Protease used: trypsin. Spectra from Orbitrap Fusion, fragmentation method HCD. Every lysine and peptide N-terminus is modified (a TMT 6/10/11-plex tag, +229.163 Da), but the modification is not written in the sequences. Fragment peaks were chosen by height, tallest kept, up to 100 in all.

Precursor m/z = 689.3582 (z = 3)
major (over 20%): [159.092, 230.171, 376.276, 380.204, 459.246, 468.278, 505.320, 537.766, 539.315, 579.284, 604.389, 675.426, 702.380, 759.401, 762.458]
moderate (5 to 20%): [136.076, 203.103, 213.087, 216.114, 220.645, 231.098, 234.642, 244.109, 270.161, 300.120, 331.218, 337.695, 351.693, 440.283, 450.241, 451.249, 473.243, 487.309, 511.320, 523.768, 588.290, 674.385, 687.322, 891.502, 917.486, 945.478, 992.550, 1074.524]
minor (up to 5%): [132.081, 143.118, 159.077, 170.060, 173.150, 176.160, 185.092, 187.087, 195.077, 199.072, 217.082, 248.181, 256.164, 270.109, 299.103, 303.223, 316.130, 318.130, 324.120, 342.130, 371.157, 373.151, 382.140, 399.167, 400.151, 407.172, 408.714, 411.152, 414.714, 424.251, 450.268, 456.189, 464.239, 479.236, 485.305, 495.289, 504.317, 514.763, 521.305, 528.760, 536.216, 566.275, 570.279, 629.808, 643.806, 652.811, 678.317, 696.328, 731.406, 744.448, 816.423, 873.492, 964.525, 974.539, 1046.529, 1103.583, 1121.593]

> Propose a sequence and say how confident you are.
THAYGWETESAVEK - 99%

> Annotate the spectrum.
ion	m/z
y1	376.276
y2	505.320
y3	604.389
y4	675.426
y5	762.458
y6	891.502
y7	992.550
y8	1121.593
b1	331.218
b2	468.278
b2(2+)	234.642
b3	539.315
b3(2+)	270.161
b4	702.380
b4(2+)	351.693
b5	759.401
b5(2+)	380.204
b6	945.478
b6(2+)	473.243
b7	1074.524
b7(2+)	537.766
b8(2+)	588.290
b9(2+)	652.811
b10(2+)	696.328
y2-H2O	487.309
y5-H2O	744.448
y6-H2O	873.492
y7-H2O	974.539
y8-H2O	1103.583
b2-H2O	450.268
b3-H2O	521.305
b6-H2O(2+)	464.239
b7-H2O(2+)	528.760
b8-H2O(2+)	579.284
b9-H2O(2+)	643.806
b10-H2O(2+)	687.322
a1	303.223
a2	440.283
a3	511.320
a4	674.385
a5	731.406
a6	917.486
a7	1046.529
int. SA	159.077
int. ES-H2O	199.072
int. ET-CO	203.103
int. ET-H2O	213.087
int. GW-CO	216.114
int. ES	217.082
int. ET	231.098
int. GW	244.109
int. TES-H2O	300.120
int. WE	316.130
int. TES	318.130
int. GWE	373.151
int. YGW	407.172
int. YGWE	536.216
imm. Y	136.076
imm. W	159.092
tag ion	230.171

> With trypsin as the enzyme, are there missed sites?
Count: 0.

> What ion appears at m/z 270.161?
m/z 270.161 represents b3(2+), namely the first 3 residues (THA), charge 2+.